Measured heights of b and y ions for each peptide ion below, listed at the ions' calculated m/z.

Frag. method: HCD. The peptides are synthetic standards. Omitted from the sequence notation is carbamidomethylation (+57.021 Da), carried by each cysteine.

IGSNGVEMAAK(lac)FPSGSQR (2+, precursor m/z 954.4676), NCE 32
[1536.748,11] (y14)
[1479.726,4] (y13)
[1380.658,59] (y12)
[1251.615,33] (y11)
[1130.551,8] (b11)
[1120.575,53] (y10)
[1049.537,33] (y9)
[978.500,57] (y8)
[869.415,5] (y16(2+))
[788.361,2] (b8)
[778.384,96] (y7)
[657.320,3] (b7)
[639.313,2] (b12(2+))
[631.316,100] (y6)
[626.311,14] (y11(2+))
[534.263,21] (y5)
[528.278,10] (b6)
[525.272,2] (y9(2+))
[303.178,4] (y2)
[175.119,27] (y1)
[171.113,6] (b2)

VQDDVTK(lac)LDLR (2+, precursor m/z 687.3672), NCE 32
[1274.659,3] (y10)
[1146.600,100] (y9)
[1086.531,1] (b9)
[1031.573,21] (y8)
[971.504,17] (b8)
[916.546,16] (y7)
[858.420,1] (b7)
[817.478,50] (y6)
[716.430,19] (y5)
[600.311,1] (b10(2+))
[557.257,3] (b5)
[516.314,17] (y4)
[486.256,11] (b8(2+))
[458.777,1] (y7(2+))
[458.188,15] (b4)
[409.243,8] (y6(2+))
[403.230,17] (y3)
[358.719,1] (y5(2+))
[343.161,15] (b3)
[288.203,68] (y2)
[228.134,54] (b2)
[175.119,17] (y1)

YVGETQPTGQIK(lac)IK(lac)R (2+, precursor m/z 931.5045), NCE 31
[1698.938,1] (y14)
[1599.870,6] (y13)
[1542.849,1] (y12)
[1413.806,11] (y11)
[1374.690,1] (b12)
[1312.758,10] (y10)
[1184.700,100] (y9)
[1174.574,1] (b11)
[1087.647,5] (y8)
[1061.490,1] (b10)
[986.599,10] (y7)
[929.578,3] (y6)
[801.519,9] (y5)
[800.439,1] (y13(2+))
[775.362,1] (b7)
[744.391,1] (b13(2+))
[707.407,1] (y11(2+))
[688.435,12] (y4)
[678.309,5] (b6)
[656.883,1] (y10(2+))
[592.854,12] (y9(2+))
[550.251,4] (b5)
[544.327,1] (y8(2+))
[493.803,1] (y7(2+))
[488.319,9] (y3)
[449.203,8] (b4)
[375.235,12] (y2)
[320.160,8] (b3)
[263.139,18] (b2)
[175.119,15] (y1)

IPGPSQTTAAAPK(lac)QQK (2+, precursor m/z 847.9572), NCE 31
[1581.823,9] (y15)
[1484.770,5] (y14)
[1292.684,9] (b13)
[1243.664,14] (y11)
[1115.605,32] (y10)
[1014.558,9] (y9)
[995.516,13] (b11)
[924.479,16] (b10)
[913.510,7] (y8)
[853.441,2] (b9)
[842.473,11] (y7)
[791.415,78] (y15(2+))
[771.436,23] (y6)
[700.399,100] (y5)
[681.357,2] (b7)
[603.346,6] (y4)
[580.309,22] (b6)
[452.250,5] (b5)
[403.230,8] (y3)
[365.218,2] (b4)
[275.171,3] (y2)
[211.144,12] (b2)
[147.113,17] (y1)